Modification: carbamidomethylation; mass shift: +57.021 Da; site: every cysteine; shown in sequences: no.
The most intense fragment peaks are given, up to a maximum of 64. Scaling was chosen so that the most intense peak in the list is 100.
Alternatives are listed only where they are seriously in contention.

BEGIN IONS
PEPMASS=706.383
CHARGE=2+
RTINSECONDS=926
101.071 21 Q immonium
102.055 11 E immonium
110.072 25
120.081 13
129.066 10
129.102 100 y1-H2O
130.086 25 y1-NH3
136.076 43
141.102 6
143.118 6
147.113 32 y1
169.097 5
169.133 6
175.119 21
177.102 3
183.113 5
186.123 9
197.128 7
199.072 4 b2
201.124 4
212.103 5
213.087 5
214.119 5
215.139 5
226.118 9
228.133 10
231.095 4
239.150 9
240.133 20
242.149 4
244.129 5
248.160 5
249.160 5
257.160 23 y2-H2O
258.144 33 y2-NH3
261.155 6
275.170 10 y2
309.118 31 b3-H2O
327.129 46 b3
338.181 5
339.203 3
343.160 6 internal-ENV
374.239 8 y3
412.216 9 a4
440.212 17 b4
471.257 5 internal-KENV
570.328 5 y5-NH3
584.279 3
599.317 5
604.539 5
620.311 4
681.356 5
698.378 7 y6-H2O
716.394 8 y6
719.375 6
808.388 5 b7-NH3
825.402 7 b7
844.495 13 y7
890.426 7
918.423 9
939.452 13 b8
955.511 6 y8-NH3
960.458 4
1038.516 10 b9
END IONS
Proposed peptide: [-17.0265]-QSQLQKENVVQK
Estimated confidence: 99%
Modified residues: cyclisation to pyroglutamate on the N-terminus; Chemical formula: C60H102N18O21; Calculated mass: 1410.7467 Da; Matched intensity: 59%; Protein's organism: Homo sapiens; Precursor neutral mass: 1410.751 Da

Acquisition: Species of origin: Homo sapiens. Recorded for this sample: material: peripheral blood mononuclear cells; treatment: untreated control; extract: nuclear proteins; method: Q Exactive LC-MS/MS. Digestion of the proteins employed trypsin. The fragments were produced by HCD.